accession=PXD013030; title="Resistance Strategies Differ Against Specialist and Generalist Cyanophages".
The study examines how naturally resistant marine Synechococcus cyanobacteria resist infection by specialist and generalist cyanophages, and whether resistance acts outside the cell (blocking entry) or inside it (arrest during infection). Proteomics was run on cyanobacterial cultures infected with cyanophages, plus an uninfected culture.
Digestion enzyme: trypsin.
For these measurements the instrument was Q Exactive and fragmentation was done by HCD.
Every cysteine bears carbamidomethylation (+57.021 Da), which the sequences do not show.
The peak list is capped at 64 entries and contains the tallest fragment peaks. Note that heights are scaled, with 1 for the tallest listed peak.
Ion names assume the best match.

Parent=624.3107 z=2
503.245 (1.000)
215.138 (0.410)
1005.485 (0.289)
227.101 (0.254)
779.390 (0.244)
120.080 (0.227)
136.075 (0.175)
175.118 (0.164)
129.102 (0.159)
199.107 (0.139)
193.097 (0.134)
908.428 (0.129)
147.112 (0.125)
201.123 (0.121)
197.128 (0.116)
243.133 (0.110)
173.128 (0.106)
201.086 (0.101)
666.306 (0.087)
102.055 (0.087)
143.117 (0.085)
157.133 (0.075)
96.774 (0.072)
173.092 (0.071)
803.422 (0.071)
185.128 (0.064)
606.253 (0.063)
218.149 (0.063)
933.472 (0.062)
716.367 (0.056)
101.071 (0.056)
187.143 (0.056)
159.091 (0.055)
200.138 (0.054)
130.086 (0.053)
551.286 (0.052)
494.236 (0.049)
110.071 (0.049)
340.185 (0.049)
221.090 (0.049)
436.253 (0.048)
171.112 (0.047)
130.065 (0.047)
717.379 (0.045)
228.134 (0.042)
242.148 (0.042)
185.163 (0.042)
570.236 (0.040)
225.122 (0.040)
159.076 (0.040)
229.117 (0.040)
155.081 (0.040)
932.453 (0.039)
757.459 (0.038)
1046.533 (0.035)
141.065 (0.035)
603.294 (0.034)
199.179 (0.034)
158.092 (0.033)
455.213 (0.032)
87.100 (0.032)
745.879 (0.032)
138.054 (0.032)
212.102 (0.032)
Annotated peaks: 102.055: a1, 120.080: F immonium, 129.102: y1-18, 130.086: y1-17, 147.112: y1, 199.107: internal PE-28, 200.138: y2-18, 201.123: y2-17, 215.138: a2, 218.149: y2, 225.122: b2-18, 227.101: internal PE, 229.117: internal LN[Deamidated], 243.133: b2, 340.185: b3, 436.253: y4, 455.213: internal PELN[Deamidated], 494.236: y9-18^2+, 503.245: y9^2+, 551.286: y5, 570.236: internal PELN[Deamidated]D, 666.306: y6, 779.390: y7, 908.428: y8, 1005.485: y9
Best candidate: ELPELN[Deamidated]DAFAK, probability 99%
Modified residues: deamidation on N6
Formula: C56H86N12O20
Mass error: -1.0 ppm
Bond coverage: 8 of 10
Order not shown by the fragments: E1-L2, A8-F9